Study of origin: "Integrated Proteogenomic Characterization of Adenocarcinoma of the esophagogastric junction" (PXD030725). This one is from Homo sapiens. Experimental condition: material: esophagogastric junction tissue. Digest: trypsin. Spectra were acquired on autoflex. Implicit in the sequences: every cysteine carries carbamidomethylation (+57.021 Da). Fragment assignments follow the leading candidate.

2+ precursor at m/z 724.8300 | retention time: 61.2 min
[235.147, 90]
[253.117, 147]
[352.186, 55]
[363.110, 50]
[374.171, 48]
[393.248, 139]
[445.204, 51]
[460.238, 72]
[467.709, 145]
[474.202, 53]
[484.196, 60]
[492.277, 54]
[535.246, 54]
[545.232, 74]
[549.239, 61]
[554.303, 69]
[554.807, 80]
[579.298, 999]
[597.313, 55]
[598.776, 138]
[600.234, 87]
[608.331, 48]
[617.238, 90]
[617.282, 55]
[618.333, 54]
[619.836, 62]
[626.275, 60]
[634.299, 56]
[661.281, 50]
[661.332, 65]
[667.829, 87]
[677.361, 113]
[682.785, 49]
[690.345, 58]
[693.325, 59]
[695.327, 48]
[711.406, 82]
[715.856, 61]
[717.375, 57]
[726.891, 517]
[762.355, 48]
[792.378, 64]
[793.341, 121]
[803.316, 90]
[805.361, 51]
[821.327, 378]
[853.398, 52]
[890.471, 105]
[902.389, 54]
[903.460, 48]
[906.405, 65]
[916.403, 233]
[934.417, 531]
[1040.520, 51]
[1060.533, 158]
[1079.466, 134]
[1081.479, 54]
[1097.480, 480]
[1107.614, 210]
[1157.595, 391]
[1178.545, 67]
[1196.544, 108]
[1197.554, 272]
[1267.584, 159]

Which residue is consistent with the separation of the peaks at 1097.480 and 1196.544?
The separation is 99.064, consistent with valine (V) at residue mass 99.068.

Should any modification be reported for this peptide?
Negative.

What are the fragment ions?
253.117	y2
352.186	y3
617.238	b5
821.327	b7
934.417	b8
467.709	b8++
1097.480	b9
549.239	b9++
1196.544	b10
598.776	b10++
1267.584	b11
634.299	b11++
484.196	b4-H2O
803.316	b7-H2O
916.403	b8-H2O
1079.466	b9-H2O
1178.545	b10-H2O

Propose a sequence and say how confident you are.
EKDEDGFLYVAY, 0.99

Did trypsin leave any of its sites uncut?
The count is 1, after K2.

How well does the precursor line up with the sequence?
Calc. m/z 724.8326, error -3.6 ppm.

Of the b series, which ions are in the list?
b5, b7, b8, b9, b10 and b11.